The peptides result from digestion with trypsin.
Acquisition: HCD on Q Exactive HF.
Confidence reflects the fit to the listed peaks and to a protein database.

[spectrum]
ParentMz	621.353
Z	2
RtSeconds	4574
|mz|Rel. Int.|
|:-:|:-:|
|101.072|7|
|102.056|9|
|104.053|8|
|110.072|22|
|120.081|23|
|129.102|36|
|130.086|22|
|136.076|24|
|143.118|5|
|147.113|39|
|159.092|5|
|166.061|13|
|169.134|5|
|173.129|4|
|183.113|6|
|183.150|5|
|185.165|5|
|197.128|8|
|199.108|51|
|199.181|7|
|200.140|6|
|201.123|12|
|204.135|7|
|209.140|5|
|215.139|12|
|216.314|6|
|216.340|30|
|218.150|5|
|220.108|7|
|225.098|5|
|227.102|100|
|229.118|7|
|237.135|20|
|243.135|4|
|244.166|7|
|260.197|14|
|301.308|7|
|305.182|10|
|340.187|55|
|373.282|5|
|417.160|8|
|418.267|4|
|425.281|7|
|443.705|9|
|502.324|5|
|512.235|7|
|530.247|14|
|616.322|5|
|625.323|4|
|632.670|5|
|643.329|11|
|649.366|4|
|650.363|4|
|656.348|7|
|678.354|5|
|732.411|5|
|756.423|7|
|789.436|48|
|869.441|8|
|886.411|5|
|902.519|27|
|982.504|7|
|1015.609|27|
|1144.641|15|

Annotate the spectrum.
147.113 y1 +K; 260.197 y2 +I; 373.282 y3 +I; 502.324 y4 +E; 732.411 y6 +TE; 789.436 y7 +G; 902.519 y8 +I; 1015.609 y9 +L; 1144.641 y10 +E; 227.102 b2 +PE; 340.187 b3 +L; 982.504 b9; 129.102 y1-H2O; 130.086 y1-NH3; 199.108 a2; 215.139 int(EL-CO); 243.135 int(EL); 417.160 int(GTEE); 102.056 imm(E)

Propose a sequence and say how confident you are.
1. PELIGTEEIIK (near certain)

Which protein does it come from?
Receptor-type tyrosine-protein phosphatase zeta (Ptprz1, B9EKR1), residues 419 to 429.